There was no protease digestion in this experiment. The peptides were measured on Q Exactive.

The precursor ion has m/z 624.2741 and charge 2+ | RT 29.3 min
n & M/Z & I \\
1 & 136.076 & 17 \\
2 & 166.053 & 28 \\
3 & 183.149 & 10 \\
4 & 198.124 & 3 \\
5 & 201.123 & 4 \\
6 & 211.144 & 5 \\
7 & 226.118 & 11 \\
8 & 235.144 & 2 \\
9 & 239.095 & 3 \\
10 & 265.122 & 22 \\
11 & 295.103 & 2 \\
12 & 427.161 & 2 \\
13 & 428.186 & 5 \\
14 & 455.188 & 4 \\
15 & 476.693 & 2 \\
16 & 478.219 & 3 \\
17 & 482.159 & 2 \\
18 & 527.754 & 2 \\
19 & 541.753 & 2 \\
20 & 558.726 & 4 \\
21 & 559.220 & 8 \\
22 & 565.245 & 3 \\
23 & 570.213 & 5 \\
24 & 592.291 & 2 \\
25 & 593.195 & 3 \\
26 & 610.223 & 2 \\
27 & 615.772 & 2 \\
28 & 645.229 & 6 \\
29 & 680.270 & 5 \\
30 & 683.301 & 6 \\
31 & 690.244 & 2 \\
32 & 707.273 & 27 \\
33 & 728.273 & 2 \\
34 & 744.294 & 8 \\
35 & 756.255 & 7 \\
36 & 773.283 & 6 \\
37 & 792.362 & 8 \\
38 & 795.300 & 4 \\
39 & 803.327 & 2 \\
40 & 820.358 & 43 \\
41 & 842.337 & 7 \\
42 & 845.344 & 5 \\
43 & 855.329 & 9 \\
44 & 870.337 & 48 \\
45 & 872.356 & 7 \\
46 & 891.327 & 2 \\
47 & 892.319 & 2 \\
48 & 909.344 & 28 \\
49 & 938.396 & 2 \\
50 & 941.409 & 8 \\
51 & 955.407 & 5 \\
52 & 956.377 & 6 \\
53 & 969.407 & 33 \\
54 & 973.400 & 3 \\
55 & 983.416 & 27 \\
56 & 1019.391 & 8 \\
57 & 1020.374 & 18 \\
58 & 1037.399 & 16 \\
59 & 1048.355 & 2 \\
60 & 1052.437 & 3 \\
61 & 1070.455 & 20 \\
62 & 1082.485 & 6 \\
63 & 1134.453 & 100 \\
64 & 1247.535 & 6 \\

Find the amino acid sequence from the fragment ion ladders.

From precursor m/z 624.2741 and charge 2+, the neutral mass comes to 1246.534 Da.

From the C-terminus, the y series, with water plus one proton (19.018) as its origin:
y1 166.053: +147.035 = M(+15.99)
y2 265.122: +99.069 = V
y3 428.186: +163.064 = Y
y4 565.245: +137.059 = H
y5 680.270: +115.025 = D
y6 795.300: +115.030 = D
y7 909.344: +114.044 = N
y8 1037.399: +128.055 = Q
y9 1134.453: +97.054 = P
From the last y ion up to MH+: 113.09 = L/I

b series, N-terminal residue first, counted from a proton (1.007):
b2 211.144: +210.137 = a gap that could be L/I + P
b 683.301: +472.157 = an open gap
b 820.358: +137.057 = H
b 983.416: +163.058 = Y
b 1082.485: +99.069 = V
Beyond the last b ion, up to the whole peptide (MH+, less water): 147.05 = M(+15.99)

Result: LPQNDDHYVM(+15.99), 1246.529 Da (calculated). The steps do not tell L from I, so the letters chosen there are not shown by the ladders.

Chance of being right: 0.99
Explained peaks: immonium Y = 136.076; y1 = 166.053; a2 = 183.149; PQ-CO internal = 198.124; y2-CH4SO = 201.123; b2 = 211.144; PQ internal = 226.118; y2 = 265.122; y3 = 428.186; PQND internal = 455.188; b9 2+ = 541.753; y9-H2O 2+ = 558.726; y9-NH3 2+ = 559.220; y4 = 565.245; PQNDD internal = 570.213; y5 = 680.270; b6 = 683.301; PQNDDH internal = 707.273; a7 = 792.362; y6 = 795.300; b7-NH3 = 803.327; b7 = 820.358; y7-CH4SO = 845.344; y7-H2O = 891.327; y7-NH3 = 892.319; y7 = 909.344; y8-CH4SO = 973.400; b8 = 983.416; y8-H2O = 1019.391; y8-NH3 = 1020.374; y8 = 1037.399; y9-CH4SO = 1070.455; b9 = 1082.485; y9 = 1134.453; prec = 1247.535